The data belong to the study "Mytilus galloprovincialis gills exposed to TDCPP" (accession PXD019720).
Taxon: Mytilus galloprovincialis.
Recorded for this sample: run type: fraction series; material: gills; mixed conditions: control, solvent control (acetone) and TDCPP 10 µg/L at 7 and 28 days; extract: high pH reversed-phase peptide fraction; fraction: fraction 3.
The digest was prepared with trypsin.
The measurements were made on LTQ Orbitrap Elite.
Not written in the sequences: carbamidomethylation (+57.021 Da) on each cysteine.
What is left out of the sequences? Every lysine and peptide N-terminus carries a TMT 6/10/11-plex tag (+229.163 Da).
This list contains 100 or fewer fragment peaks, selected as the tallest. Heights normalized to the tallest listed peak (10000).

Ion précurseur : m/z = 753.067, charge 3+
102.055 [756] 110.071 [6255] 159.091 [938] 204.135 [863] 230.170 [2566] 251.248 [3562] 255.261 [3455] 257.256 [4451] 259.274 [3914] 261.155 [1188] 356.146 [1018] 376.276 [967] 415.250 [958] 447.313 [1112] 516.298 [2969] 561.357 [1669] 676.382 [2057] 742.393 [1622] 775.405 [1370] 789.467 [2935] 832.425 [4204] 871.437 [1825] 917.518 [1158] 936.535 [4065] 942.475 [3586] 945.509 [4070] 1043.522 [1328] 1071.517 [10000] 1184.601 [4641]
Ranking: {"GQTPEEAELHFLDNAK": "confident, 99%"}
PTMs: only the fixed ones | Monoisotopic mass: 2256.1792 Da | Protein: Erythrocyte membrane protein band 4.1 (MGAL_10B051816, A0A8B6ENJ2) | Protein positions: 192-207 | Observed mass: 2256.179 Da
Ions assigned:
102.055 → immonium E
110.071 → immonium H
230.170 → intact tag
356.146 → internal-PEE
376.276 → y1
415.250 → b2
447.313 → y2
516.298 → b3
561.357 → y3
676.382 → y4
742.393 → b5
789.467 → y5
871.437 → b6
936.535 → y6
942.475 → b7
1043.522 → a8
1071.517 → b8
1184.601 → b9